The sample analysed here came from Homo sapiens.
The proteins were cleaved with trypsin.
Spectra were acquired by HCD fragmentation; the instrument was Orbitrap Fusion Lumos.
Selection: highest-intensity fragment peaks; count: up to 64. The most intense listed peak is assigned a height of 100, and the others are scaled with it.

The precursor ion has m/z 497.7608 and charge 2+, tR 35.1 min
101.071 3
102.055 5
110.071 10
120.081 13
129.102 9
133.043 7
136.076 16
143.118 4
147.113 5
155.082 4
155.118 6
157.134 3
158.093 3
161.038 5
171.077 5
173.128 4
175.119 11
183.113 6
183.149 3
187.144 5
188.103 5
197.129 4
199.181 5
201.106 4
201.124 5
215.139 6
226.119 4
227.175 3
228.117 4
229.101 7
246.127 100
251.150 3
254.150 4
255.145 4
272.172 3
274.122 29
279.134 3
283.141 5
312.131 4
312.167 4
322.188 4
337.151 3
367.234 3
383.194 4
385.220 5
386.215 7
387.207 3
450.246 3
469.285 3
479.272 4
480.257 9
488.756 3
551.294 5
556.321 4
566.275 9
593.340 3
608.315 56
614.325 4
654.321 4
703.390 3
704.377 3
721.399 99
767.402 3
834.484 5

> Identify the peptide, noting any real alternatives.
C[Carbamidomethyl]IIGTQFR [99%]

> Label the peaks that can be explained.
[(101.07, "imm(Q)"), (120.08, "imm(F)"), (133.04, "a1"), (158.09, "y1-NH3"), (175.12, "y1"), (199.18, "II-CO internal"), (227.18, "II internal"), (246.13, "a2"), (274.12, "b2"), (322.19, "y2"), (387.21, "b3"), (450.25, "y3"), (488.76, "precursor-H2O²⁺"), (551.29, "y4"), (608.32, "y5"), (703.39, "y6-H2O"), (704.38, "y6-NH3"), (721.40, "y6"), (834.48, "y7")]

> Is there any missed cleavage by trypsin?
Missed cleavages: none.

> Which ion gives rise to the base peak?
The peak at m/z 246.127 is assigned to a2, which represents the first 2 residues (CI), charge 1+, minus CO.

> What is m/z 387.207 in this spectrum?
m/z 387.207 is identified as b3, representing the first 3 residues (CII), charge 1+.

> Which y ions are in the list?
y1, y2, y3, y4, y5, y6 and y7.